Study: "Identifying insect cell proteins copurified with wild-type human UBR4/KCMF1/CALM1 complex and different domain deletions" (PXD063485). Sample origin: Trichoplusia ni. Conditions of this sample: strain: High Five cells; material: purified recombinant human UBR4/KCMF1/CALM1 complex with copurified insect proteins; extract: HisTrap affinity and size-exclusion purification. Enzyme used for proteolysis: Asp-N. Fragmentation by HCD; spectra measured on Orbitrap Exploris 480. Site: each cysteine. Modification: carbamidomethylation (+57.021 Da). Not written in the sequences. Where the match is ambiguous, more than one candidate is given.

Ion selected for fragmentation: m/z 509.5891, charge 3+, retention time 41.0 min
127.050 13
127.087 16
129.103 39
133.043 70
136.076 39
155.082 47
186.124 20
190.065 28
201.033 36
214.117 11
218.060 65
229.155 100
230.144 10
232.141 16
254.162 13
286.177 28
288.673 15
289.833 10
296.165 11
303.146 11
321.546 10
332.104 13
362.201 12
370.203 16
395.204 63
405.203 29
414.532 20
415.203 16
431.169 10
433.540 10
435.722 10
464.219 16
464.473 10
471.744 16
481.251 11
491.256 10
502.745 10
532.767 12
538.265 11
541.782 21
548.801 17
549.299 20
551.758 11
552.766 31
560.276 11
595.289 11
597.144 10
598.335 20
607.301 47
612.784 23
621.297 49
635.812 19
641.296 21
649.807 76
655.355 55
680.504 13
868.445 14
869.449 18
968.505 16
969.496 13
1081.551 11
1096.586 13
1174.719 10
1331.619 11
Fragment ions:
ion	m/z
int(GP-CO)	127.087
imm(C(cam))	133.043
imm(Y)	136.076
int(GP)	155.082
int(NV-CO)	186.124
a2	190.065
int(NV)	214.117
b2	218.060
y2	229.155
int(RP)	254.162
y3	286.177
b3	332.104
b4	431.169
y9++	548.801
y9++ M+1	549.299
b9++	552.766
y10++	598.335
b10-NH3++	612.784
b10++	621.297
b11-NH3++	641.296
b11++	649.807
y11++	655.355
y8	968.505
y9	1096.586
Putative peptide: GCNVKYRPEHGPL, confident
Modified residues: only the fixed ones; Chemical formula: C66H103N21O19S; Precursor mass error: -0.3 ppm; Matched intensity: 55%; Organism: Trichoplusia ni